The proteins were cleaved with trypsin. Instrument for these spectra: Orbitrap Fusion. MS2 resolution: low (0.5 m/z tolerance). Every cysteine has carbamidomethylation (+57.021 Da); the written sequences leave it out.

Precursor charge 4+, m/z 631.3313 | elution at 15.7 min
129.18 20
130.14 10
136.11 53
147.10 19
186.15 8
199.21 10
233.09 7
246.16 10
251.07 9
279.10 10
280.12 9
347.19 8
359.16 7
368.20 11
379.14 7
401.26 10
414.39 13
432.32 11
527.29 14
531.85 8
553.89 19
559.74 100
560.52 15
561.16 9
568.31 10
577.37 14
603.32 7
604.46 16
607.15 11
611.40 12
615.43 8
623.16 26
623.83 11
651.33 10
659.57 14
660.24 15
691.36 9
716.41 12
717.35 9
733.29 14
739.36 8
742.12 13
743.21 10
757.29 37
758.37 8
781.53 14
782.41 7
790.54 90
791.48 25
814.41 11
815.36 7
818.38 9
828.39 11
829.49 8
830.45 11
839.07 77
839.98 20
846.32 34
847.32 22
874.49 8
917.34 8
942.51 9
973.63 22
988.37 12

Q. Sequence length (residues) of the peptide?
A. Residues: 23.

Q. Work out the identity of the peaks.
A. 147.10 = y1 +K; 246.16 = y2 +V; 359.16 = y3 +L; 615.43 = y5 +QQ; 814.41 = y7 +AQ; 942.51 = y8 +Q; 604.46 = y10^2 +HQ; 691.36 = y12^2 +SS; 742.12 = y13^2 +T; 790.54 = y14^2 +P; 839.07 = y15^2 +P; 559.74 = y15^3; 874.49 = y16^2 +A; 973.63 = y18^2 +PT; 279.10 = b2 +YD; 233.09 = b4^2 +GK; 577.37 = b5 +L; 846.32 = b8 +PTA; 129.18 = y1-H2O; 757.29 = b7-H2O; 828.39 = b8-H2O; 251.07 = a2; 136.11 = imm Y; 815.36 = y7 isotope; 847.32 = b8 isotope

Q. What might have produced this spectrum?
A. YDGKLPTAPPTSSHQQAQQQLVK (0.99)

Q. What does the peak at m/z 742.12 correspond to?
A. m/z 742.12 is due to y13^2, that is, the last 13 residues (TSSHQQAQQQLVK), charge 2+.

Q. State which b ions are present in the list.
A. b2, b4, b5 and b8.

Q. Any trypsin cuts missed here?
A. Uncut after K4; total 1.

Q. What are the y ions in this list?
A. y1, y2, y3, y5, y7, y8, y10, y12, y13, y14, y15, y16 and y18.